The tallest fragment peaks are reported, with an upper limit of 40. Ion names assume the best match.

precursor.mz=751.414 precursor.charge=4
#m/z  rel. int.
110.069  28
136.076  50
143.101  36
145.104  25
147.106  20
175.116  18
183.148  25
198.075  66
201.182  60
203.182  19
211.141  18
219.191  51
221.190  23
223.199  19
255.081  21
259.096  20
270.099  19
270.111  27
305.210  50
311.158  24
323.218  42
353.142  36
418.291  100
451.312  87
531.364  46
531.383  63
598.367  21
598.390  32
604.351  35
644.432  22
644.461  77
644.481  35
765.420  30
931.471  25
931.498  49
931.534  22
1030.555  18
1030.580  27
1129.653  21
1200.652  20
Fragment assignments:
175.116: y1
305.210: intact tag
418.291: b1
531.383: b2
604.351: y5
644.461: b3
931.498: y9
1030.555: y10
1129.653: y11
1200.652: y12
Shortlist:
1) [+304.2054]-ILIPEGSFLSPGDTAAVVGGNVLTSQR | 90%
Modifications: an iTRAQ 8-plex tag on the N-terminus
Calculated monoisotopic mass: 3001.6391 Da
Backbone bonds with an ion: 9 of 26
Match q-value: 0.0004
Source protein: 5-oxoprolinase (Ahy_B02g059095, A0A445AG48)
Residues: 1077-1103
Organism: Arachis hypogaea
Precursor neutral mass: 3001.627 Da
Residues the ladder does not order: P4-A15, G19-V22, L23-Q26

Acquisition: Origin (species): Arachis hypogaea. iTRAQ-labelled peptides pooled, fractionated by high-pH (pH 9.8) reversed-phase HPLC on a Prominence system, fractions analysed on a TripleTOF 5600. Sample details: run type: fraction series; material: shell; extract: high-pH reversed-phase peptide fraction; itraq channels: mixed treatment conditions. Proteins were cut into peptides with trypsin. Which instrument? TripleTOF 5600.